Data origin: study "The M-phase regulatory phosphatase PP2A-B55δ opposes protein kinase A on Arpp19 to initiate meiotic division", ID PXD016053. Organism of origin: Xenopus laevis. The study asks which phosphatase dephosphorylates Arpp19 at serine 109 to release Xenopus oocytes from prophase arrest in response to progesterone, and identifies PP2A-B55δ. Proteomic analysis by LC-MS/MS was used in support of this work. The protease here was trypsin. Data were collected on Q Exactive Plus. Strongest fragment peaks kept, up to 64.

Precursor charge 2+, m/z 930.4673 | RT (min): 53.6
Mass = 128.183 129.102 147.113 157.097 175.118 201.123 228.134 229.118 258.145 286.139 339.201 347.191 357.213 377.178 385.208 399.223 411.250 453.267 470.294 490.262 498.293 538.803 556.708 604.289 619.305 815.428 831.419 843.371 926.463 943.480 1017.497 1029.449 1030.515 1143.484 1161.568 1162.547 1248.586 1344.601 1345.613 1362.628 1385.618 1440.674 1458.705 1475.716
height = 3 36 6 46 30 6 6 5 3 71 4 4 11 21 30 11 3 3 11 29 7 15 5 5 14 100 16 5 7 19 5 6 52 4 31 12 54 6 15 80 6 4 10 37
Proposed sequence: GVEVLNSMSQPVELSDR - 0.90
Theoretical neutral mass: 1858.9095 Da; Precursor error: +5.7 ppm; Intensity explained: 81%; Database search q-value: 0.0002; From protein: T-complex protein 1 subunit delta (cct4.L, Q6GN66); Organism: Xenopus laevis
What each peak is: 129.102 -> a2; 157.097 -> b2; 175.118 -> y1; 201.123 -> internal-LS; 228.134 -> internal-LN; 229.118 -> internal-VE; 258.145 -> a3; 286.139 -> b3; 357.213 -> a4; 377.178 -> y3; 385.208 -> b4; 470.294 -> a5; 490.262 -> y4; 498.293 -> b5; 619.305 -> y5; 815.428 -> y7; 926.463 -> y8-NH3; 943.480 -> y8; 1030.515 -> y9; 1248.586 -> y11; 1345.613 -> y12-NH3; 1362.628 -> y12; 1475.716 -> y13
Further peaks fit a co-eluting peptide: MVSDINNAWGGLEQAEK (2+), giving 147.113 -> y1; 347.191 -> y3; 604.289 -> y5; 831.419 -> y8; 1017.497 -> y9